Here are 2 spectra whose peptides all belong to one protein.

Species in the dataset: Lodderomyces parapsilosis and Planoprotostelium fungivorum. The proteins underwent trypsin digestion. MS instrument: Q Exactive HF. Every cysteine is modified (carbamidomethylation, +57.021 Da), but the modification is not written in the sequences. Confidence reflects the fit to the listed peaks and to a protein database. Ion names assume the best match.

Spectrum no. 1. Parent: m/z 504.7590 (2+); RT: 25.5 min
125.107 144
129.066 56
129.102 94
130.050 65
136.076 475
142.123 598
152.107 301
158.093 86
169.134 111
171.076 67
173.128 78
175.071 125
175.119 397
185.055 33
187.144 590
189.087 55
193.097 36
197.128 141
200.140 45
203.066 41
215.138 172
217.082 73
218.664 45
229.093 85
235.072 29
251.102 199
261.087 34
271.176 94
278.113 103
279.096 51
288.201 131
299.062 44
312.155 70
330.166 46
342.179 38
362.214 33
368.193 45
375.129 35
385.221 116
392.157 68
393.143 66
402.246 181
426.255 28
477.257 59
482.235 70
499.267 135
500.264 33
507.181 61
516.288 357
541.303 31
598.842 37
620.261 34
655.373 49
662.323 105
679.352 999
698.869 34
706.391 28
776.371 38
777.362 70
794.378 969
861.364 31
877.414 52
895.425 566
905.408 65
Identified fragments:
175.119  y(1) +R
288.201  y(2) +L
402.246  y(3) +N
516.288  y(4) +N
679.352  y(5) +Y
794.378  y(6) +D
895.425  y(7) +T
215.138  b(2) +LT
330.166  b(3) +D
158.093  y(1)-NH3
271.176  y(2)-NH3
385.221  y(3)-NH3
499.267  y(4)-NH3
662.323  y(5)-NH3
776.371  y(6)-H2O
877.414  y(7)-H2O
197.128  b(2)-H2O
312.155  b(3)-H2O
187.144  a(2)
189.087  int. TD-CO
217.082  int. TD
229.093  int. NN
251.102  int. DY-CO
278.113  int. YN
279.096  int. DY
342.179  int. NNL
392.157  int. YNN
393.143  int. DYN
507.181  int. DYNN
136.076  Y immonium
Rank 1: LTDYNNLR
Posterior probability: 0.99
Also possible: none in contention

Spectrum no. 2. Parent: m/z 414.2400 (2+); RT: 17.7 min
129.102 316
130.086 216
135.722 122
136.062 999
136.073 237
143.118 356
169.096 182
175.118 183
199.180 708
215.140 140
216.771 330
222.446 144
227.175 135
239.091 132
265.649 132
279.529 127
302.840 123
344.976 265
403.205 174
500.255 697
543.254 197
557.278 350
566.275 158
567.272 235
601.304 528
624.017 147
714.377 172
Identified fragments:
175.118  y(1) +R
403.205  y(3) +NN
500.255  y(4) +P
601.304  y(5) +T
714.377  y(6) +I
227.175  b(2) +II
199.180  a(2)
Rank 1: IITPNNR
Posterior probability: 0.98
Also possible: none in contention

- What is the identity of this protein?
  X8 domain-containing protein (PROFUN_08340, A0A2P6NI47, Planoprotostelium fungivorum).

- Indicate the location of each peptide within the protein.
  LTDYNNLR (800-807), IITPNNR (941-947).

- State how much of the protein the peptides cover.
  Residue count: 15 covered of 1080 total (1%).